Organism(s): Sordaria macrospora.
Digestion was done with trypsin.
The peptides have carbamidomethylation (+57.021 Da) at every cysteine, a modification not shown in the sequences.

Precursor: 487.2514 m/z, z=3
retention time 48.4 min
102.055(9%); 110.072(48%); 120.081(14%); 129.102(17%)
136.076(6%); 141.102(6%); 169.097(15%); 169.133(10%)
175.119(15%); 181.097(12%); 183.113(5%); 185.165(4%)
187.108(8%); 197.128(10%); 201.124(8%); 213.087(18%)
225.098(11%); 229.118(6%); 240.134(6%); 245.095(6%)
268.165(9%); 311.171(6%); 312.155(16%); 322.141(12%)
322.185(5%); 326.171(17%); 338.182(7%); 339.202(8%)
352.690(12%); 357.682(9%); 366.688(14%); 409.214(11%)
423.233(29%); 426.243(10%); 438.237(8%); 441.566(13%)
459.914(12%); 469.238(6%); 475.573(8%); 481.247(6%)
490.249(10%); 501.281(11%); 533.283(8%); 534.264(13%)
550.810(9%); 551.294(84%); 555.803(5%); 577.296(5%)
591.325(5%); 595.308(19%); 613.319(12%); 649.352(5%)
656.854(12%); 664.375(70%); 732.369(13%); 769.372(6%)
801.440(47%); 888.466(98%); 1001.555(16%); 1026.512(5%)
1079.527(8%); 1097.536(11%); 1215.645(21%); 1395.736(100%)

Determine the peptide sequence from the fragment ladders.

The precursor sits at m/z 487.2514 with charge 3+, so the neutral mass is 1458.732 Da.

y ladder from the C-terminus, baseline water + proton = 19.018:
y1 175.119: +156.101 = R
y2 322.185: +147.066 = F
y3 423.233: +101.048 = T
y4 551.294: +128.061 = Q
y5 664.375: +113.081 = L/I
y6 801.440: +137.065 = H
y7 888.466: +87.026 = S
y8 1001.555: +113.089 = L/I
y10 1215.645: +214.090 = a gap that could be D + V
From the last y ion up to MH+: 244.09 = a gap that could be M(+15.99) + P

These steps get as far as <244.09><214.090>LSHLQTFR, leaving the gaps open. Leu and Ile weigh the same, so both are written L.

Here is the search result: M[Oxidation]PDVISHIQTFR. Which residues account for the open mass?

M[Oxidation]P accounts for the 244.09 gap (calc. 244.088).
DV accounts for the 214.090 gap (calc. 214.095).
Calculated mass 1458.729 Da; observed 1458.732 Da.

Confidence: confident
Annotated peaks: {"110.072": "immonium H", "120.081": "immonium F", "175.119": "y1", "181.097": "b2-CH4SO", "183.113": "internal IS-H2O", "201.124": "internal IS", "213.087": "internal PD", "225.098": "internal SH", "245.095": "b2", "312.155": "internal PDV", "322.185": "y2", "338.182": "internal ISH", "423.233": "y3", "438.237": "y11 3+", "481.247": "precursor-H2O 3+", "501.281": "y8 2+", "533.283": "y4-H2O", "534.264": "y4-NH3", "550.810": "y9 2+", "551.294": "y4", "595.308": "b6-CH4SO", "656.854": "y11 2+", "664.375": "y5", "732.369": "b7-CH4SO", "801.440": "y6", "888.466": "y7", "1001.555": "y8", "1215.645": "y10"}